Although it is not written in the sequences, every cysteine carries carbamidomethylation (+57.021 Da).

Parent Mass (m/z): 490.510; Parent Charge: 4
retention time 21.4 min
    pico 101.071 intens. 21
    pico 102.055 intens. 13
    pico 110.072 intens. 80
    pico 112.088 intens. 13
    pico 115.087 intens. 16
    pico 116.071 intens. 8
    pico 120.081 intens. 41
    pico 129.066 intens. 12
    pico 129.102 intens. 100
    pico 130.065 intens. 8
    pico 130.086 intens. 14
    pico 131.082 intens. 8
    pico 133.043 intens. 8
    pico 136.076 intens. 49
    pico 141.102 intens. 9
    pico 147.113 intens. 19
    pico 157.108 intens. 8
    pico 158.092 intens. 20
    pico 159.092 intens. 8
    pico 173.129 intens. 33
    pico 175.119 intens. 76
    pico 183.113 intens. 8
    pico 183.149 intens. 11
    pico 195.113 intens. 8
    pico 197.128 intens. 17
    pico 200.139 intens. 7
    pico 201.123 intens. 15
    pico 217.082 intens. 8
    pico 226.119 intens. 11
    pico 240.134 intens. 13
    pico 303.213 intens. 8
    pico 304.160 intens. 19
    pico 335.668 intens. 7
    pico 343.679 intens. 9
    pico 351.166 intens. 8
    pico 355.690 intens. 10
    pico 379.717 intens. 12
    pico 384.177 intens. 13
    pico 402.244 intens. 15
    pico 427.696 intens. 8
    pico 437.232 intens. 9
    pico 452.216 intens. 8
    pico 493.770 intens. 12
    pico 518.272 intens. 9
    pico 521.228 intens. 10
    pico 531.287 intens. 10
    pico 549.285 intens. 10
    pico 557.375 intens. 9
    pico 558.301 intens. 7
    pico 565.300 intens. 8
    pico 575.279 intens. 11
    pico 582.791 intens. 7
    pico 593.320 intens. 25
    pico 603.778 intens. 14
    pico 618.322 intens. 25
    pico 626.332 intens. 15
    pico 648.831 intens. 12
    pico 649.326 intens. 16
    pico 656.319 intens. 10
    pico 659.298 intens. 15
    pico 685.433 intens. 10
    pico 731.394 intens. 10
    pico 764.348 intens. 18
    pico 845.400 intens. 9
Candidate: QKEM(ox)LQAQLDREAQVR (90%)
PTMs: oxidation on M4; Cleavages seen: 6 of 15; Observed mass: 1958.011 Da; Order not fixed by the main ion series: Q1-Q6, A7-Q8, R11-A13, Q14-V15
Annotated peaks:
| m/z | ion |
|---|---|
| 175.12 | y1 |
| 120.08 | b2-H2O^2 |
| 593.32 | y10^2 |
| 101.07 | a1 |
| 158.09 | y1-NH3 |
| 402.24 | y3 |
| 112.09 | R-NH3 immonium |
| 102.06 | E immonium |
| 240.13 | b2-NH3 |
| 648.83 | y11-NH3^2 |
| 379.72 | y6^2 |
| 493.77 | y8^2 |
| 549.29 | y9-NH3^2 |
| 437.23 | y7^2 |
| 157.11 | y1-H2O |

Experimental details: organism=Homo sapiens. Experimental condition: strain: HUVEC (primary human umbilical vein endothelial cells); material: endothelial cells; treatment: interleukin 1-beta; extract: cytoplasmic fraction; method: Q Exactive, data-dependent acquisition, label-free. The digesting enzyme was trypsin. The method of fragmentation was HCD.